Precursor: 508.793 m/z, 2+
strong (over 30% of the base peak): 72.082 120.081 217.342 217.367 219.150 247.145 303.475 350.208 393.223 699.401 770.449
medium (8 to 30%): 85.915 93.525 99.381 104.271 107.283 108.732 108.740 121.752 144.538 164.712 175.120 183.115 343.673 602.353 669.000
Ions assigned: 602.353: y6; 699.401: y7; 350.208: y7^2; 770.449: y8; 247.145: b2; 219.150: a2; 72.082: imm. V; 120.081: imm. F
Proposed peptide: VFAPGEIGVK
Probability correct: 0.90
PTMs: none
Theoretical neutral mass: 1015.5702 Da
Cleavages seen: 3 of 9

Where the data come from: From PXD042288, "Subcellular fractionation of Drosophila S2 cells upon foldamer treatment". Organism(s): Drosophila melanogaster. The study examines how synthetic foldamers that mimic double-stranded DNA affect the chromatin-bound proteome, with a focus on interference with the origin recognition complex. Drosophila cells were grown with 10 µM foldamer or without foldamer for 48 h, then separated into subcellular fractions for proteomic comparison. Recorded for this sample: material: cultured cells; medium: Schneider's Drosophila medium; time: 48 h. Protease: trypsin. Mass spectrometer: Q Exactive HF. Fragmentation method: HCD.